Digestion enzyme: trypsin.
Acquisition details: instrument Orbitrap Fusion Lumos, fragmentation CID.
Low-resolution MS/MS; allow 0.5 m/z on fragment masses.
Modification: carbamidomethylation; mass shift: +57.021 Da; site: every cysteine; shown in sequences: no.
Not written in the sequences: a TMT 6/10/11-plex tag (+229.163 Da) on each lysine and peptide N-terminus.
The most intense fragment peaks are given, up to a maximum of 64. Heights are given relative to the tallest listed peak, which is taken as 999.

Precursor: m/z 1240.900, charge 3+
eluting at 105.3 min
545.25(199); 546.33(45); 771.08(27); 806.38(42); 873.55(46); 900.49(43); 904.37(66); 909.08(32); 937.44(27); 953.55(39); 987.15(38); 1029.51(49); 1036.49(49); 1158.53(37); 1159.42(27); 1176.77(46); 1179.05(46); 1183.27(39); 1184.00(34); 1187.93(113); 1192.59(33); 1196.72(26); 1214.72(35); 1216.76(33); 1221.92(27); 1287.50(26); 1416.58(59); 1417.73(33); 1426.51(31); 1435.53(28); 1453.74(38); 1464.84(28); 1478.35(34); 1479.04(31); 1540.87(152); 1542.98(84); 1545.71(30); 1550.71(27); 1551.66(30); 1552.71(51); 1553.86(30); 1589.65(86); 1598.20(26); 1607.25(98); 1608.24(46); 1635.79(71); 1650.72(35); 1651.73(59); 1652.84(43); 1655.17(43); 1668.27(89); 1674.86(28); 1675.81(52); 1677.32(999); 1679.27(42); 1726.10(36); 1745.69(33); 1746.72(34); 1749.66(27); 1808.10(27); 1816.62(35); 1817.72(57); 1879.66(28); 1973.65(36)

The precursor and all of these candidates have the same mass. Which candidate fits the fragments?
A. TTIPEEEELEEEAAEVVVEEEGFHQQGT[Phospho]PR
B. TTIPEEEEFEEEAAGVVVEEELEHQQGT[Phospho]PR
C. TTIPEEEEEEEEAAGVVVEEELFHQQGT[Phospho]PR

Answer C: TTIPEEEEEEEEAAGVVVEEELFHQQGT[Phospho]PR.

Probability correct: 0.99
Labelled peaks:
mz,ion
1550.71,y12
545.25,b3
900.49,b6
1029.51,b7
1158.53,b8
1287.50,b9
1416.58,b10
1545.71,b11
1674.86,b12
1745.69,b13
937.44,b15++
987.15,b16++
1036.49,b17++
1478.35,b24++
1551.66,y13-H3PO4
1650.72,y14-H3PO4
546.33,b3 isotope
1159.42,b8 isotope
1417.73,b10 isotope
1746.72,b13 isotope